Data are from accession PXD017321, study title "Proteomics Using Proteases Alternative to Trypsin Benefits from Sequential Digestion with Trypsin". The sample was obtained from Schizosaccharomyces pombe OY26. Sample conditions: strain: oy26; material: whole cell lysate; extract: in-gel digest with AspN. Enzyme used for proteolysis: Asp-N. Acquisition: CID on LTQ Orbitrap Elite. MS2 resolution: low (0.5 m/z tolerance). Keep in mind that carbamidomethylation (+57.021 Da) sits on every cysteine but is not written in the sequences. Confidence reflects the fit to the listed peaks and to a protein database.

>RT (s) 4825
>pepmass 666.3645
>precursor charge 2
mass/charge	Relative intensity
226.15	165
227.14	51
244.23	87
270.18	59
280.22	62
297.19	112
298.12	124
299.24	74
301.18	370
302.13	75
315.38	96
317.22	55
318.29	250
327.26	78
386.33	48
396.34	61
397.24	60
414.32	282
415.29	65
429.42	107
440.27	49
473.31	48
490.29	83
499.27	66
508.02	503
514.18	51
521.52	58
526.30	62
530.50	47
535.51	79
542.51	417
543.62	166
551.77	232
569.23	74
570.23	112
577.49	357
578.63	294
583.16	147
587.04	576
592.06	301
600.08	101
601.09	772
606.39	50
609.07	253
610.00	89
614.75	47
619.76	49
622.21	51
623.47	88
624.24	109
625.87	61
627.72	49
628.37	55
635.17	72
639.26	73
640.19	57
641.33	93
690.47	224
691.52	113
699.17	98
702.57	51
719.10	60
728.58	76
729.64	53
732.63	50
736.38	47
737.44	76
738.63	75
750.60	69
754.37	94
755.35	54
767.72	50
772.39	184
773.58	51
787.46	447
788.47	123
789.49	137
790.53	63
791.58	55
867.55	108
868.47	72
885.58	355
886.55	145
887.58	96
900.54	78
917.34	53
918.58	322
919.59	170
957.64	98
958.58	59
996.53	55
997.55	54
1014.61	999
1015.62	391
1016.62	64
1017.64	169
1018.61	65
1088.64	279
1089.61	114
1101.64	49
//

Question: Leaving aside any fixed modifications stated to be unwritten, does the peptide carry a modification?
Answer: No, none to report.

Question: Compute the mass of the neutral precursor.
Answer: 1330.714 Da, obtained as 2 × (m/z − 1.00728).

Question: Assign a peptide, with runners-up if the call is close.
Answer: DKAVKETIEWL [very strong]

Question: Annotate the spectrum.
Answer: 1014.61 = b9, 601.09 = b10 2+, 508.02 = b9 2+, 542.51 = b5, 1015.62 = b9 isotope, 885.58 = b8, 918.58 = y7, 414.32 = b4, 1088.64 = y9, 609.07 = y10 2+, 318.29 = y2, 772.39 = b7 or y6-H2O, 919.59 = y7 isotope, 1017.64 = y8, 543.62 = b5 isotope, 226.15 = b2-H2O, 886.55 = b8 isotope, 298.12 = b3-NH3, 1089.61 = y9 isotope, 297.19 = b3-H2O, 867.55 = b8-H2O, 315.38 = b3, 244.23 = b2, 900.54 = y7-H2O, 1018.61 = y8 isotope, 415.29 = b4 isotope, 396.34 = b4-H2O, 996.53 = b9-H2O, 386.33 = a4

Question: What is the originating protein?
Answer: Probable heat shock protein ssa1 (ssa1, Q10265), residues 569 to 579 (shared; other genes: 1).